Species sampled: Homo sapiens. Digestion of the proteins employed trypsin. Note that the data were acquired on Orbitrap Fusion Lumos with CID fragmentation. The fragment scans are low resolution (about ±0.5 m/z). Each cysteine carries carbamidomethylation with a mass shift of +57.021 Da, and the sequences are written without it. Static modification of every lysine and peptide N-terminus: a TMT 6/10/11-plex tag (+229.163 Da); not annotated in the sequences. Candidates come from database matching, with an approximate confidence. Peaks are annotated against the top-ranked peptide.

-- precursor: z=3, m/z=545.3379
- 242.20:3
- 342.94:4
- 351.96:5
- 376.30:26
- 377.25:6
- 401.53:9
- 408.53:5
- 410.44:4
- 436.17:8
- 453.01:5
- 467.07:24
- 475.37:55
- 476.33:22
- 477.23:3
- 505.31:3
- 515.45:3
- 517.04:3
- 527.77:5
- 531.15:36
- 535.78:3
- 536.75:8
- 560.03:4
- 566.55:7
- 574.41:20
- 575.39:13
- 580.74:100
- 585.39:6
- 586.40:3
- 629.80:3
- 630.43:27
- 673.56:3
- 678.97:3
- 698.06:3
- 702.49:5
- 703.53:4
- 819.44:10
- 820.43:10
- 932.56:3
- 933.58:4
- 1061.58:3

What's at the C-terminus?
K = lysine.

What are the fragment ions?
376.30 (y1 +K); 475.37 (y2 +V); 574.41 (y3 +V); 702.49 (y4 +Q); 408.53 (y5++ +I); 585.39 (b3 +ELI); 819.44 (b5 +SM[Oxidation]); 410.44 (b5++); 932.56 (b6 +I); 467.07 (b6++); 531.15 (b7++ +Q); 580.74 (b8++ +V); 401.53 (b5-H2O++); 377.25 (y1 isotope); 476.33 (y2 isotope)

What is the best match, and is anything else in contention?
ELISM[Oxidation]IQVVK
Certainty: secure, 99%

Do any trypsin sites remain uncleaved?
Missed sites: 0.